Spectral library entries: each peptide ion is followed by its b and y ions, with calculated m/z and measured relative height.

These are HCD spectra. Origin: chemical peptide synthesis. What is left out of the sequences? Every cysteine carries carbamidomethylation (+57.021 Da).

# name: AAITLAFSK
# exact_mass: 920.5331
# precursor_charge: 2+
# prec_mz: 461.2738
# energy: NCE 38
Peak m/z	INTENSITY	annotation
143.081	41	b2+
147.113	30	y1+
234.145	100	y2+
256.166	8	b3+
357.213	7	b4+
381.213	75	y3+
452.250	69	y4+
470.297	2	b5+
565.334	48	y5+
666.382	85	y6+
779.466	14	y7+
850.503	2	y8+

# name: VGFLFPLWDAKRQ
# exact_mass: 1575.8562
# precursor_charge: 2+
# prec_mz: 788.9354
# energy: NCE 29
Peak m/z	INTENSITY	annotation
303.178	3	y2+
304.166	34	b3+
417.250	17	b4+
431.272	1	y3+
502.310	7	y4+
507.280	22	y8++
564.318	9	b5+
580.814	20	y9++
617.337	6	y5+
637.356	6	y10++
637.850	3	b11++
710.890	5	y11++
715.901	2	b12++
739.401	4	y12++
803.416	8	y6+
916.500	4	y7+
1013.553	100	y8+
1160.621	21	y9+
1273.705	3	y10+
1274.693	2	b11+

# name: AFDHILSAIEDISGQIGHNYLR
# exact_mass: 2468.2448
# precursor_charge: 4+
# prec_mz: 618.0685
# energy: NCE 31
Peak m/z	INTENSITY	annotation
175.119	21	y1+
219.113	3	b2+
288.203	6	y2+
351.688	4	y5++
380.198	5	y6++
428.222	4	b8++
436.741	7	y7++
451.266	6	y3+
471.199	8	b4+
484.764	3	b9++
500.770	3	y8++
529.281	37	y9++
565.309	11	y4+
572.797	100	y10++
584.283	24	b5+
629.339	27	y11++
686.852	58	y12++
697.367	19	b6+
702.368	13	y5+
751.373	54	y13++
759.390	60	y6+
784.399	16	b7+
807.915	7	y14++
855.436	57	b8+
872.474	21	y7+
968.520	16	b9+
1057.554	10	y9+
1097.563	4	b10+
1144.586	13	y10+
1212.589	12	b11+

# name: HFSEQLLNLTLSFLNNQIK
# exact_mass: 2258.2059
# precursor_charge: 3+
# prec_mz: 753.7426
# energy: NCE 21
Peak m/z	INTENSITY	annotation
147.113	29	y1+
260.197	14	y2+
285.135	5	b2+
315.138	1	b5++
371.680	10	b6++
388.255	6	y3+
428.222	29	b7++
438.751	7	y7++
482.267	9	y8++
485.243	30	b8++
501.209	2	b4+
502.298	17	y4+
538.809	16	y9++
541.785	84	b9++
589.332	11	y10++
592.309	83	b10++
616.341	60	y5+
629.268	12	b5+
645.874	4	y11++
648.851	9	b11++
692.367	32	b12++
702.896	3	y12++
729.425	65	y6+
742.352	40	b6+
759.438	1	y13++
765.901	4	b13++
822.443	7	b14++
855.436	32	b7+
876.494	49	y7+
879.465	1	b15++
936.486	4	b16++
963.526	100	y8+
969.479	33	b8+
1000.515	8	b17++
1057.057	7	b18++
1076.610	33	y9+
1082.563	20	b9+
1177.658	27	y10+
1183.611	12	b10+
1290.742	4	y11+
1296.695	6	b11+
1383.727	3	b12+
1404.785	4	y12+

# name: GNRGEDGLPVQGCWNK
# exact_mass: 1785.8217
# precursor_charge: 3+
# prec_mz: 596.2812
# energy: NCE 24
Peak m/z	INTENSITY	annotation
147.113	1	y1+
261.156	2	y2+
396.677	3	y6++
400.188	8	b8++
447.235	1	y3+
448.715	12	b9++
494.737	100	y8++
498.249	5	b10++
514.237	2	b5+
562.278	3	b11++
607.266	2	y4+
629.264	5	b6+
664.287	17	y5+
686.285	11	b7+
792.346	22	y6+
799.369	70	b8+
891.414	7	y7+
988.467	28	y8+
995.490	4	b10+

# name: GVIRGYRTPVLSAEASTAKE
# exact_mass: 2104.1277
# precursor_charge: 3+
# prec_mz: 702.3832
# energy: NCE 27
Peak m/z	INTENSITY	annotation
148.060	9	y1+
276.155	25	y2+
347.193	7	y3+
401.738	2	b7++
448.240	2	y4+
452.262	1	b8++
535.272	2	y5+
606.309	4	y6+
606.864	2	b11++
650.380	2	b12++
685.899	5	b13++
750.420	21	b14++
785.939	13	b15++
829.455	15	b16++
879.979	34	b17++
915.497	100	b18++
979.545	3	b19++
1006.505	1	y10+

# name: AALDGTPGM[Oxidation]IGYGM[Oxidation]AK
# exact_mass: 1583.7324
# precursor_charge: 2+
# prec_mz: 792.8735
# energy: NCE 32
Peak m/z	INTENSITY	annotation
143.081	20	b2+
147.113	3	y1+
218.150	7	y2+
256.166	10	b3+
365.185	3	y3+
371.193	13	b4+
422.207	20	y4+
428.214	3	b5+
528.746	43	y10++
529.262	23	b6+
579.270	6	y11++
585.270	8	y5+
642.292	35	y6+
755.376	16	y7+
902.411	5	y8+
959.432	12	y9+
1056.485	100	y10+
1157.533	5	y11+
1214.554	9	y12+
1329.581	9	y13+

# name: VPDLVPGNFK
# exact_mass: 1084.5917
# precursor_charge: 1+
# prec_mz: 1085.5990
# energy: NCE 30
Peak m/z	INTENSITY	annotation
294.181	2	y2+
312.155	5	b3+
408.224	3	y3+
425.239	25	b4+
465.246	3	y4+
524.308	9	b5+
562.298	100	y5+
661.367	5	y6+
774.451	3	y7+
986.531	2	y9+

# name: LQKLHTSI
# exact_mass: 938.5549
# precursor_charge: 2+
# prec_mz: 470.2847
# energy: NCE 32
Peak m/z	INTENSITY	annotation
110.071	15	imm. H
132.102	32	y1+
219.134	51	y2+
242.150	65	b2+
320.182	10	y3+
361.221	12	b6++
370.245	9	b3+
404.737	45	b7++
413.743	15	y7++
457.241	44	y4+
483.329	14	b4+
570.325	23	y5+
620.388	10	b5+
698.420	100	y6+
721.436	19	b6+
808.468	25	b7+
826.478	33	y7+